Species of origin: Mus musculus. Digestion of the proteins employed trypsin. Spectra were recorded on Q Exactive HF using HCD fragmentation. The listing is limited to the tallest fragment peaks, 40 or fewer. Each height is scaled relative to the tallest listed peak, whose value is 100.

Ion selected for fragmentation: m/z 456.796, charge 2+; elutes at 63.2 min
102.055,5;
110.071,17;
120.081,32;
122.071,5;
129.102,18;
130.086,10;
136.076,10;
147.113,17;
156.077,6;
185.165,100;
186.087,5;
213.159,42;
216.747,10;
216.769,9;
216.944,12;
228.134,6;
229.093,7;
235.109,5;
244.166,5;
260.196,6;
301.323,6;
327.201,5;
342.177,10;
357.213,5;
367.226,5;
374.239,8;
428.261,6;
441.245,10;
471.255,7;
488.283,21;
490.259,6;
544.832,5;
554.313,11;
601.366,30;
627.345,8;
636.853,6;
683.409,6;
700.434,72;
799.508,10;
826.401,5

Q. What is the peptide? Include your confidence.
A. LVVLNNLK
Assignment confidence: 99%

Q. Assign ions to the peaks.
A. 147.113 (y(1)), 260.196 (y(2)), 374.239 (y(3)), 488.283 (y(4)), 601.366 (y(5)), 700.434 (y(6)), 799.508 (y(7)), 213.159 (b(2)), 129.102 (y(1)-H2O), 130.086 (y(1)-NH3), 357.213 (y(3)-NH3), 471.255 (y(4)-NH3), 683.409 (y(6)-NH3), 185.165 (a(2)), 228.134 (LN internal), 229.093 (NN internal), 327.201 (VLN internal), 342.177 (LNN internal), 441.245 (VLNN internal)

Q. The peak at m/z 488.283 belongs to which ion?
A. Assignment for m/z 488.283: y(4), i.e. the last 4 residues (NNLK), charge 1+.